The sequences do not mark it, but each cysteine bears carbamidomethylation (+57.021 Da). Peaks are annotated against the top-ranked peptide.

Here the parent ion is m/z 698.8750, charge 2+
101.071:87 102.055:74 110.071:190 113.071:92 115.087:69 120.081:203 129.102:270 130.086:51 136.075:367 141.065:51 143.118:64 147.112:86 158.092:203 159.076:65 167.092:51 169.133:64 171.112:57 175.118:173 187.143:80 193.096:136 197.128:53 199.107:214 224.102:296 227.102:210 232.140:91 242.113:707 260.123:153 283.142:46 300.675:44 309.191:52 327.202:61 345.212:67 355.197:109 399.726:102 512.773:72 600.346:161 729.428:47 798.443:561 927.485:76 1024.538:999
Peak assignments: {"immonium Q": 101.071, "immonium E": 102.055, "b(2)-18": 141.065, "y(1)-17": 158.092, "b(2)": 159.076, "int. PT-28": 171.112, "y(1)": 175.118, "int. PT": 199.107, "int. PE": 227.102, "b(3)-18": 242.113, "b(3)": 260.123, "b(4)-18": 355.197, "y(7)(2+)": 399.726, "y(9)(2+)": 512.773, "y(5)": 600.346, "y(7)": 798.443, "y(8)": 927.485, "y(9)": 1024.538}
Proposed peptides:
1) ASTLPEPTPLSQR (99%)
Mods: none; Molecular formula: C60H101N17O21; Theoretical neutral mass: 1395.7358 Da; Precursor mass error: -0.2 ppm; Matched intensity: 62%; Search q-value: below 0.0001; Protein: Citrate transporter-like domain-containing protein (PHATRDRAFT_42116, B7G2W4); Position in protein: 208-220; Taxon: Phaeodactylum tricornutum; Observed mass: 1395.735 Da; Order taken from the database: A1-S2, P7-T8, P9-Q12

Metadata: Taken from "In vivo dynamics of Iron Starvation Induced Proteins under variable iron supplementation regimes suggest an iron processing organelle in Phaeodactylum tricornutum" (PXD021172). Biological source: Phaeodactylum tricornutum. Protease used: trypsin. Acquisition was done on Q Exactive Plus.